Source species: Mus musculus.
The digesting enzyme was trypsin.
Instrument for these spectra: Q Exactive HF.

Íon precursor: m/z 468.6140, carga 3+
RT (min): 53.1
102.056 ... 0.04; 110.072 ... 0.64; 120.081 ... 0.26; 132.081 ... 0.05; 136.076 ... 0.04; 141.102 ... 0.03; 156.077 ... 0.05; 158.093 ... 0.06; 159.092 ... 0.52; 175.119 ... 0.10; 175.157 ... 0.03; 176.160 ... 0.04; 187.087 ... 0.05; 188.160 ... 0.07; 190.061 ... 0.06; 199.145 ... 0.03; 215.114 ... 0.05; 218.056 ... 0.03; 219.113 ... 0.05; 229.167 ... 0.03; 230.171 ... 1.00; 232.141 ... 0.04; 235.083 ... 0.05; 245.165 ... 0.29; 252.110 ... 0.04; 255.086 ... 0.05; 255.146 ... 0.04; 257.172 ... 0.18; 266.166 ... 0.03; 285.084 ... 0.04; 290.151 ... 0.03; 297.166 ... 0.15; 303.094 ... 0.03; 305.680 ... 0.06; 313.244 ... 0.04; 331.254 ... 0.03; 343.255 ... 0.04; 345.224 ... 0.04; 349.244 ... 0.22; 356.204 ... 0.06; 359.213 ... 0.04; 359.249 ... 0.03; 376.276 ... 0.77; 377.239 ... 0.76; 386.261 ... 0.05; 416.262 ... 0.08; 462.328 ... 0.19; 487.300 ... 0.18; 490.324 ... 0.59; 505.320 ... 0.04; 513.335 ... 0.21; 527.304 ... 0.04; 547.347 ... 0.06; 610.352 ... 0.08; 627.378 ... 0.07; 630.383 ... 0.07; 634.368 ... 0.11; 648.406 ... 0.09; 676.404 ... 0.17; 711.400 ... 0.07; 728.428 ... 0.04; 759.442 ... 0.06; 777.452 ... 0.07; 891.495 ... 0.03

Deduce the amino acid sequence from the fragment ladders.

Precursor at m/z 468.6140 and 3+, hence neutral mass 1402.820 Da.

y series (read from the C-terminus; start 19.018, water plus a proton):
y1 376.276: +357.258 = K(+229.16)
y2 513.335: +137.059 = H
y3 627.378: +114.043 = N
y4 728.428: +101.050 = T
Final y -> MH+: 675.40 = a stretch that the mass alone does not identify

b series, N-terminal residue first, counted from a proton (1.007):
b1 377.239: +376.232 = F with the terminal +229.16
b2 490.324: +113.085 = L/I
b3 676.404: +186.080 = W
b4 777.452: +101.048 = T
b5 891.495: +114.043 = N
Step from the final b ion to the whole peptide (MH+ - H2O): 494.32 = a gap that fits H + K(+229.16) (order open)

The matching sequence is (+229.16)-FIWTNHK(+229.16), which has a calculated mass of 1402.813 Da. Caveat: nothing in these steps tells L from I.

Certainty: 0.99
Fragment matches: 110.072 -> H immonium | 120.081 -> F immonium | 159.092 -> W immonium | 230.171 -> whole tag | 252.110 -> internal-NH | 257.172 -> y2(2+) | 305.680 -> y3-NH3(2+) | 349.244 -> a1 | 356.204 -> y4-NH3(2+) | 359.249 -> y1-NH3 | 376.276 -> y1 | 377.239 -> b1 | 462.328 -> a2 | 490.324 -> b2 | 513.335 -> y2 | 610.352 -> y3-NH3 | 627.378 -> y3 | 648.406 -> a3 | 676.404 -> b3 | 711.400 -> y4-NH3 | 728.428 -> y4 | 759.442 -> b4-H2O | 777.452 -> b4 | 891.495 -> b5